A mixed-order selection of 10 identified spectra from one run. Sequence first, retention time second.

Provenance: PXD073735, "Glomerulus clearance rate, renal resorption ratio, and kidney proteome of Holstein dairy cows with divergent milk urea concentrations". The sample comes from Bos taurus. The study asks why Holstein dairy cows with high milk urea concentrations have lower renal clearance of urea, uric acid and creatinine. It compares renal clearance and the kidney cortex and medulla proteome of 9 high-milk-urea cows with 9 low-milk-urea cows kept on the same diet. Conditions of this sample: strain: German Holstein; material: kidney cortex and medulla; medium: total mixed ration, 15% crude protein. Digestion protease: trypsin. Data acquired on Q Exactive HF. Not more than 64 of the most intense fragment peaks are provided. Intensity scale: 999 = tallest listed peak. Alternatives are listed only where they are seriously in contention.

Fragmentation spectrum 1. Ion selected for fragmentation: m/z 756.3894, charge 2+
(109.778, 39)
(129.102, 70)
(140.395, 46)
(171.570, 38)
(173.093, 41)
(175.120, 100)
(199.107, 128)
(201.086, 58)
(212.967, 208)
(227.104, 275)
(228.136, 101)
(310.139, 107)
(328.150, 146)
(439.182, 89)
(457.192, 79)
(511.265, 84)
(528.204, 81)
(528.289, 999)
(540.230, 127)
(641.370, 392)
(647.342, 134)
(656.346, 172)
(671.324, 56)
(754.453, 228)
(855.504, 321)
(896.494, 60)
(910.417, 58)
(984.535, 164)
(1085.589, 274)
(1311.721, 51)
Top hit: EAPETETLLPQQR, probability 99%
Fragment matches: {"175.12": "y1", "528.29": "y4", "641.37": "y5", "754.45": "y6", "855.50": "y7", "984.54": "y8", "1085.59": "y9", "656.35": "y11++", "201.09": "b2", "511.27": "y4-NH3", "647.34": "y11-H2O++", "173.09": "a2", "199.11": "int PE-CO", "227.10": "int PE", "310.14": "int PET-H2O", "328.15": "int PET", "457.19": "int PETE", "671.32": "int PETETL"}
Elution time: 44.4 minutes

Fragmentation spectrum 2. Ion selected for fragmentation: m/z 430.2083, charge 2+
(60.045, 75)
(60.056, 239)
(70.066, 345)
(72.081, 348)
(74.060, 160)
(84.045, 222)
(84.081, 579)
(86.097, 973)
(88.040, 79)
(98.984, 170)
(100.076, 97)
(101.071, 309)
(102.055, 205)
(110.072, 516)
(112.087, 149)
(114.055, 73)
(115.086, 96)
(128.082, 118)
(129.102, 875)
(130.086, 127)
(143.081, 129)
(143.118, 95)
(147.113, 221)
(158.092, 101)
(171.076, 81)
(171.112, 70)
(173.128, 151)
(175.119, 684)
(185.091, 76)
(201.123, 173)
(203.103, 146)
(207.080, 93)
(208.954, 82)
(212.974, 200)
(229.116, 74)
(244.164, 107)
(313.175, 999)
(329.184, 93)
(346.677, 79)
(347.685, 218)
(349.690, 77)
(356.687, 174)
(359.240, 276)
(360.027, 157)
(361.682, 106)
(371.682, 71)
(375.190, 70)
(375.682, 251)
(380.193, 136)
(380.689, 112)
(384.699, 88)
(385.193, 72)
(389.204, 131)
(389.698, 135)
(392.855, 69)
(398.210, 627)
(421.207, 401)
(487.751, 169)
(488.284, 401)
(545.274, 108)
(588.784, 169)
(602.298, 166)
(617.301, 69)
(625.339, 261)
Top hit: M(ox)SHEALR, probability 99%
Fragment matches: {"175.12": "y1", "359.24": "y3", "488.28": "y4", "625.34": "y5", "313.18": "y5++", "356.69": "y6++", "158.09": "y1-NH3", "347.69": "y6-H2O++", "171.08": "b2-CH4SO", "207.08": "a2", "398.21": "precursor-CH4SO++", "421.21": "precursor-H2O++", "60.05": "imm. S", "84.05": "imm. E-H2O", "86.10": "imm. L/I", "102.06": "imm. E", "110.07": "imm. H", "112.09": "imm. R-NH3"}
Elution time: 8.4 minutes

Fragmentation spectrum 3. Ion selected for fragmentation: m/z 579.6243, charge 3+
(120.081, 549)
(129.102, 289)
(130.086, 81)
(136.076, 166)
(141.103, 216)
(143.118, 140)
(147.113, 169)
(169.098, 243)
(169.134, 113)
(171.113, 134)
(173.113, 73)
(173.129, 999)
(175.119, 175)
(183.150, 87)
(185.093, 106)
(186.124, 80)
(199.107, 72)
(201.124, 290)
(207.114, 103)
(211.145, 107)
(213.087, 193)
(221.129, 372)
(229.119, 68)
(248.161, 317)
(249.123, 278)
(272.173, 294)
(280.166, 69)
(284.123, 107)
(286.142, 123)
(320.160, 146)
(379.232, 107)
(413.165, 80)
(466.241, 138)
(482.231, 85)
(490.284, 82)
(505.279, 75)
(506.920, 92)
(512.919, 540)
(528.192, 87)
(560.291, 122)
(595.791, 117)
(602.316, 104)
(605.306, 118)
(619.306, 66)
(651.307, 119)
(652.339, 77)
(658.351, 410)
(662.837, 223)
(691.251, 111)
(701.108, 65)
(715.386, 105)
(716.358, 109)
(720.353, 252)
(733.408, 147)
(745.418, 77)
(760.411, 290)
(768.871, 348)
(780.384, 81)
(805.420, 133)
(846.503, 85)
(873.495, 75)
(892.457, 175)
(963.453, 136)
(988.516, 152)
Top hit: SLPDAEDYIKDLETK, probability 99%
Fragment matches: {"147.11": "y1", "248.16": "y2", "490.28": "y4", "605.31": "y5", "733.41": "y6", "846.50": "y7", "505.28": "y8++", "662.84": "y11++", "720.35": "y12++", "768.87": "y13++", "512.92": "y13+++", "201.12": "b2", "129.10": "y1-H2O", "130.09": "y1-NH3", "715.39": "y6-H2O", "280.17": "b3-H2O", "173.13": "a2", "284.12": "int PDA", "413.17": "int PDAE", "528.19": "int PDAED", "136.08": "imm. Y"}
Elution time: 68.3 minutes

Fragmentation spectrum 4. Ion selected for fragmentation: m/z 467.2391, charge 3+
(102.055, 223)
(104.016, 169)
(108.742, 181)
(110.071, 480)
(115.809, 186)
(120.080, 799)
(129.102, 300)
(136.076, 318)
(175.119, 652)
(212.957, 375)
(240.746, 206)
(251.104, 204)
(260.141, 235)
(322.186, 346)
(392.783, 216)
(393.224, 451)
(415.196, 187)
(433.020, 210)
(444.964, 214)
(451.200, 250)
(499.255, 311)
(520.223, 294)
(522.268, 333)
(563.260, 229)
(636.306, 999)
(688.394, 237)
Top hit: C(pam)LYSLINEAFR, probability 99%
Fragment matches: {"175.12": "y1", "322.19": "y2", "393.22": "y3", "522.27": "y4", "636.31": "y5", "451.20": "b3", "520.22": "b4-H2O", "260.14": "a2", "251.10": "int YS", "102.06": "imm. E", "120.08": "imm. F", "136.08": "imm. Y"}
Elution time: 73.9 minutes

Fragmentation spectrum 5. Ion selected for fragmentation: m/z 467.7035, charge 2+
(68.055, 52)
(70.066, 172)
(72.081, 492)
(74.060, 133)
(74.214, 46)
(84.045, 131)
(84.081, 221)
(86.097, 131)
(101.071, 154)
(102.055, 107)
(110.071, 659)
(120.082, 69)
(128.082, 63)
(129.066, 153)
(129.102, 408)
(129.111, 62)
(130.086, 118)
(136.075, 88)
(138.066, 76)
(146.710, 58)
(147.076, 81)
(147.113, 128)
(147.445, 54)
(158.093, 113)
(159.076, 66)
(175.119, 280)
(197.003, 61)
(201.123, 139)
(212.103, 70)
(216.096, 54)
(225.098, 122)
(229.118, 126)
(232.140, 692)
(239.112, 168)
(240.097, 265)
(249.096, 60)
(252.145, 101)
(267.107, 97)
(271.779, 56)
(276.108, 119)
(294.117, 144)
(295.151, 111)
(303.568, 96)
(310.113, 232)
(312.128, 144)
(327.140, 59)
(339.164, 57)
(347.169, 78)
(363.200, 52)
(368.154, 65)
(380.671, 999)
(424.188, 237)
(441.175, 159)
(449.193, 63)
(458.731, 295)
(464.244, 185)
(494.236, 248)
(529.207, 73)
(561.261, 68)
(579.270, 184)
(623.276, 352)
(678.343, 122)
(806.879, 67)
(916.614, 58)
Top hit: SSHEFDGR, probability 99%
Fragment matches: {"175.12": "y1", "232.14": "y2", "347.17": "y3", "494.24": "y4", "623.28": "y5", "380.67": "y6++", "424.19": "y7++", "312.13": "b3", "441.18": "b4", "158.09": "y1-NH3", "239.11": "y4-NH3++", "294.12": "b3-H2O", "147.08": "a2", "225.10": "int SH", "249.10": "int HE-H2O", "267.11": "int HE", "529.21": "int HEFD", "84.05": "imm. E-H2O", "102.06": "imm. E", "110.07": "imm. H", "120.08": "imm. F"}
Elution time: 9.9 minutes

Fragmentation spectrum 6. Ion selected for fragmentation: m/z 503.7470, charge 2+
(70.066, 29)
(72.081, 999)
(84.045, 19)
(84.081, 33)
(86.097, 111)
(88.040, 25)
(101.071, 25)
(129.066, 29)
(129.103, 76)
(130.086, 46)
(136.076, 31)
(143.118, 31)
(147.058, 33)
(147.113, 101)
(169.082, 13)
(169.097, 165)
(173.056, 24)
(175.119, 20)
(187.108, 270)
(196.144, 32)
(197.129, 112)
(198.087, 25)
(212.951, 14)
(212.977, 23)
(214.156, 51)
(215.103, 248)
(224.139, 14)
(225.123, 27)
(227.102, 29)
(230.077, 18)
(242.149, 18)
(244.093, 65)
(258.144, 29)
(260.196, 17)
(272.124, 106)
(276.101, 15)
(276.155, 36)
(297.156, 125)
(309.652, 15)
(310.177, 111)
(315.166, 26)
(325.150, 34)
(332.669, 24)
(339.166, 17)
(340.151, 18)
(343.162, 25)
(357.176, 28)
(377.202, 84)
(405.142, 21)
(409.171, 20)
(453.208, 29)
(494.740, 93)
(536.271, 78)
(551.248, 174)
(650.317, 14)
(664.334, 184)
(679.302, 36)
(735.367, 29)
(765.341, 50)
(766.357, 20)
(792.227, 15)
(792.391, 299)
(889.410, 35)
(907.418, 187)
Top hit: VDGALC(pam)TEK, probability 99%
Fragment matches: {"147.11": "y1", "276.16": "y2", "377.20": "y3", "551.25": "y4", "664.33": "y5", "332.67": "y5++", "735.37": "y6", "792.39": "y7", "907.42": "y8", "215.10": "b2", "272.12": "b3", "343.16": "b4", "129.10": "y1-H2O", "130.09": "y1-NH3", "258.14": "y2-H2O", "889.41": "y8-H2O", "325.15": "b4-H2O", "187.11": "a2", "315.17": "a4", "494.74": "precursor-H2O++", "101.07": "int GA-CO", "129.07": "int GA", "173.06": "int DG", "242.15": "int GAL", "244.09": "int DGA", "276.10": "int C(pam)T", "357.18": "int DGAL", "405.14": "int C(pam)TE", "72.08": "imm. V", "84.05": "imm. E-H2O", "84.08": "imm. K-NH3", "86.10": "imm. L/I", "88.04": "imm. D"}
Elution time: 20.1 minutes

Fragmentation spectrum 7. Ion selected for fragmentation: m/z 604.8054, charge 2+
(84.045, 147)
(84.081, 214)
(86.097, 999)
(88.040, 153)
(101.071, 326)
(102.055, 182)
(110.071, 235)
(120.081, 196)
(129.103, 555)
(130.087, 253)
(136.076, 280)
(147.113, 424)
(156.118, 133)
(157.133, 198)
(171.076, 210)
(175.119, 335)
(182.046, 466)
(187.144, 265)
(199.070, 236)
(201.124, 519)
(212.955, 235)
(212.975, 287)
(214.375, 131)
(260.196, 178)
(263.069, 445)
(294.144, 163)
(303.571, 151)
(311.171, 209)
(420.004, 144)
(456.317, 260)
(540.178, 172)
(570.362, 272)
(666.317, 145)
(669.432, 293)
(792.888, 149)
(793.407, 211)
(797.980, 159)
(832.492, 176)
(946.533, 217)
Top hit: DM(ox)NYVNPVIK, probability 99%
Fragment matches: {"147.11": "y1", "260.20": "y2", "456.32": "y4", "570.36": "y5", "669.43": "y6", "832.49": "y7", "946.53": "y8", "263.07": "b2", "540.18": "b4", "129.10": "y1-H2O", "130.09": "y1-NH3", "199.07": "b2-CH4SO", "88.04": "a1", "311.17": "int VNP", "84.08": "imm. K-NH3", "86.10": "imm. L/I", "136.08": "imm. Y"}
Elution time: 43.0 minutes

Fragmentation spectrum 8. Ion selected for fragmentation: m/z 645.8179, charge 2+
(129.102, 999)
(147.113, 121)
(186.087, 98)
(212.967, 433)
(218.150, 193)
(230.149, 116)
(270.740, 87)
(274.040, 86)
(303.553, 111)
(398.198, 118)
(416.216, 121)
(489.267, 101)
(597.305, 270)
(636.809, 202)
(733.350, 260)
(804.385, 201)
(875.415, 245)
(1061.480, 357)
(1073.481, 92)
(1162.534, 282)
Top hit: KTADAASGQNEAK, probability 99%
Fragment matches: {"147.11": "y1", "218.15": "y2", "733.35": "y7", "804.39": "y8", "875.42": "y9", "1061.48": "y11", "1162.53": "y12", "230.15": "b2", "416.22": "b4", "1073.48": "b11", "129.10": "y1-H2O", "398.20": "b4-H2O", "636.81": "precursor-H2O++", "186.09": "int GQ"}
Elution time: 8.0 minutes

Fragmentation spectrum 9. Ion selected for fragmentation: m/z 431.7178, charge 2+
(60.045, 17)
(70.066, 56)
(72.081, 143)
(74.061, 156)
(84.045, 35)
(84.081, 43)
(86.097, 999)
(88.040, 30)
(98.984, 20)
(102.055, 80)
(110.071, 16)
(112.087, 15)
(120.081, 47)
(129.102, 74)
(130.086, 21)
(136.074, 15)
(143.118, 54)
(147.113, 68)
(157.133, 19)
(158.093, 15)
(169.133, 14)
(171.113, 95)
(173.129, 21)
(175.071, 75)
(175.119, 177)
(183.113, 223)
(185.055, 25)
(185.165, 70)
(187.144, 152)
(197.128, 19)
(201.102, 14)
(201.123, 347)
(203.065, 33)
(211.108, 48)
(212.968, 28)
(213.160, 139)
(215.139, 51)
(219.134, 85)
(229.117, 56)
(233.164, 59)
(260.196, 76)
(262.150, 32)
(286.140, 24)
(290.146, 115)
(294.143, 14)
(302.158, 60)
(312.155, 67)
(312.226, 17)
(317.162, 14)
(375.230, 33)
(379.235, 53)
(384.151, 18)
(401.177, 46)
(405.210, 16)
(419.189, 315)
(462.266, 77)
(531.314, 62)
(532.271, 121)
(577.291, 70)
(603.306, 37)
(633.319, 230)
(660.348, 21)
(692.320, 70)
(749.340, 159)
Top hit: LGDDSLSR, probability 99%
Fragment matches: {"175.12": "y1", "262.15": "y2", "462.27": "y4", "577.29": "y5", "692.32": "y6", "749.34": "y7", "171.11": "b2", "286.14": "b3", "158.09": "y1-NH3", "143.12": "a2", "60.05": "imm. S", "86.10": "imm. L/I", "88.04": "imm. D", "112.09": "imm. R-NH3"}
Elution time: 23.6 minutes

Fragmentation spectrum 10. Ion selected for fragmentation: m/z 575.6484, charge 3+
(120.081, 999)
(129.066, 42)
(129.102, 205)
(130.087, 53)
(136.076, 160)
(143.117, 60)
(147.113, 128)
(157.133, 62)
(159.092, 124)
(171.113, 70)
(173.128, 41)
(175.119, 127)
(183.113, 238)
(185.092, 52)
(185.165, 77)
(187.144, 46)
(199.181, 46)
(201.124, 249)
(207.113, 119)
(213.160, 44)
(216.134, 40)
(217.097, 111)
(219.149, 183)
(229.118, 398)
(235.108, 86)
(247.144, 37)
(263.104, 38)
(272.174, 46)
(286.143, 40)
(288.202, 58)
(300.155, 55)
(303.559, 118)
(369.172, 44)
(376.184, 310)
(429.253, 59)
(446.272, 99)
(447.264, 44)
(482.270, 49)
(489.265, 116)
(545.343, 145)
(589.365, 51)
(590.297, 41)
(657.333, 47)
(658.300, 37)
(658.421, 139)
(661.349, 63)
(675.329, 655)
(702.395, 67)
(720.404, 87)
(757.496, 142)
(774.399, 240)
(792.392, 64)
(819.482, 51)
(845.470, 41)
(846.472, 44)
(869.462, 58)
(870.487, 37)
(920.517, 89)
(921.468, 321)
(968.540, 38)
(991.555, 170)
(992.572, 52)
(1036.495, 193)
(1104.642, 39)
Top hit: FSSPTTIATVMNLSKK, probability 99%
Fragment matches: {"147.11": "y1", "589.37": "y5", "720.40": "y6", "819.48": "y7", "920.52": "y8", "991.56": "y9", "1104.64": "y10", "702.40": "y13++", "235.11": "b2", "129.10": "y1-H2O", "130.09": "y1-NH3", "217.10": "b2-H2O", "207.11": "a2", "300.16": "int PTT", "120.08": "imm. F"}
Likely also present: IDFVGELNDK/2 at m/z 575.29, with b2 229.12, b3 376.18, y4 489.27, y6 675.33, b7 774.40, y8 921.47, y9 1036.50
Elution time: 56.8 minutes